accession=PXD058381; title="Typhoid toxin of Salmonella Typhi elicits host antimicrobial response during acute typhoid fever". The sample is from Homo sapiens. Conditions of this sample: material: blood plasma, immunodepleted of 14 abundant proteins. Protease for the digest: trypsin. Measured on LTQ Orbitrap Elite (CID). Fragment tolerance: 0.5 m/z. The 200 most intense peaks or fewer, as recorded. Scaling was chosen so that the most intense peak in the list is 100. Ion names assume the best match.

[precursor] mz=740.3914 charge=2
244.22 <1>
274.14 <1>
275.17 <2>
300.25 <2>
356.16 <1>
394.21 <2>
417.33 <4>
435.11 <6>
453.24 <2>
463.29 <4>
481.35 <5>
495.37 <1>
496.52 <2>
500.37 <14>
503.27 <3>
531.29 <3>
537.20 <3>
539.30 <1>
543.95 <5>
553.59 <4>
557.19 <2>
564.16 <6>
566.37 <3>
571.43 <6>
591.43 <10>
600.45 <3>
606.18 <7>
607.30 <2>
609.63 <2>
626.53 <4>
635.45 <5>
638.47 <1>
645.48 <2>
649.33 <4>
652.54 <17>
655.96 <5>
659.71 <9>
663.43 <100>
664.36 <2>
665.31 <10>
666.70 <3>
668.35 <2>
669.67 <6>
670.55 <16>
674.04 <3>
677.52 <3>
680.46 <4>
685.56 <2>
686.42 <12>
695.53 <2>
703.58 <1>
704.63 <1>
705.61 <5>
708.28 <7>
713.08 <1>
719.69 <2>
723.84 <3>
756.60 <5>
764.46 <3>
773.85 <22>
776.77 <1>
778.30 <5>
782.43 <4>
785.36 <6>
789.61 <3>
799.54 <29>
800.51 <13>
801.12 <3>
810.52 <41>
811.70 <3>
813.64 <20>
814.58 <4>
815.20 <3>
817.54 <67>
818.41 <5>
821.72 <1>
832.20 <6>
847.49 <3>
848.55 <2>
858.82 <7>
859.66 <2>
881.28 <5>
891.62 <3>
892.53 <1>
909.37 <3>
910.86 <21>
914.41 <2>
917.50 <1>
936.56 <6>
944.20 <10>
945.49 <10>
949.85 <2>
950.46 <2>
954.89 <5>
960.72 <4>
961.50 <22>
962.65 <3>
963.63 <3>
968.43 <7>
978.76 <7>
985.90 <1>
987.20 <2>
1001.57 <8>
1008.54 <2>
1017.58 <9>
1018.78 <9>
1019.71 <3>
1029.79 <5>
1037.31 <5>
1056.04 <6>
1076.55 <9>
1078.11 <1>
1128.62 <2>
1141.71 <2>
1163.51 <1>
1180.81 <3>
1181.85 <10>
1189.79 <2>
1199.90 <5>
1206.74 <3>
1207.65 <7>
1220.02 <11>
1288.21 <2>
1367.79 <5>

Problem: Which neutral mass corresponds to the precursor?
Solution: 1478.768 Da, found by subtracting 1.00728 from the m/z and multiplying the difference by 2.

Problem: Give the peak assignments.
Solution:
| m/z | ion |
|---|---|
| 663.43 | y6 |
| 817.54 | b7 |
| 810.52 | y7 |
| 799.54 | b7-H2O |
| 652.54 | b6-H2O |
| 670.55 | b6 |
| 1181.85 | b11-H2O |
| 818.41 | b7 M+1 |
| 1199.90 | b11 |
| 566.37 | y5 |
| 811.70 | y7 M+1 |
| 394.21 | y3 |
| 645.48 | y6-H2O |
| 664.36 | y6 M+1 |

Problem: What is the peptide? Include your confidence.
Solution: {"IDTINLFPATLFD": "99%"}